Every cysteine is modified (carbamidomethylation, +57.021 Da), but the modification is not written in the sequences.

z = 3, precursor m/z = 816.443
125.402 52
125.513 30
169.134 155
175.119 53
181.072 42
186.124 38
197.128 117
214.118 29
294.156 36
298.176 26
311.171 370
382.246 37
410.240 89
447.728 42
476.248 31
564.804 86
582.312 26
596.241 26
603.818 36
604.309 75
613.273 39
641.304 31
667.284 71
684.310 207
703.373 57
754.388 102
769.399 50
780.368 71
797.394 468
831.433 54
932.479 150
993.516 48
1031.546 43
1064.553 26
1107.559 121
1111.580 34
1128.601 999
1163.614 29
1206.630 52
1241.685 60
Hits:
1. (carb)-HLGFDAIPVNVVPVTQVQSVER (low, 40%)
2. none of these (low, 60%)
Measured neutral mass: 2446.307 Da
Explained peaks: y1 175.119, y11 1241.685, b1 181.072, b2 294.156, b5 613.273, b6 684.310, b7 797.394, b8(2+) 447.728, b9 993.516, b10 1107.559, b11 1206.630, b11(2+) 603.818, a7 769.399, internal PV-CO 169.134, internal VN-CO 186.124, internal PV 197.128, internal VN 214.118, internal PVT 298.176, internal PVN 311.171, internal PVNV 410.240

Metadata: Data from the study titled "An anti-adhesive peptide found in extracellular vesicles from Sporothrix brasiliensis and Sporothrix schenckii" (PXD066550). Sample: Sporothrix sp. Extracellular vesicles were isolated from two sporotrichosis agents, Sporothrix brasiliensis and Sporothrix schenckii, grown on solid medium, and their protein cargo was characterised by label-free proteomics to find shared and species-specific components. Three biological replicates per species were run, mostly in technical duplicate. Proteins were cut into peptides with trypsin. How were the spectra acquired? On Orbitrap Exploris 480, using HCD.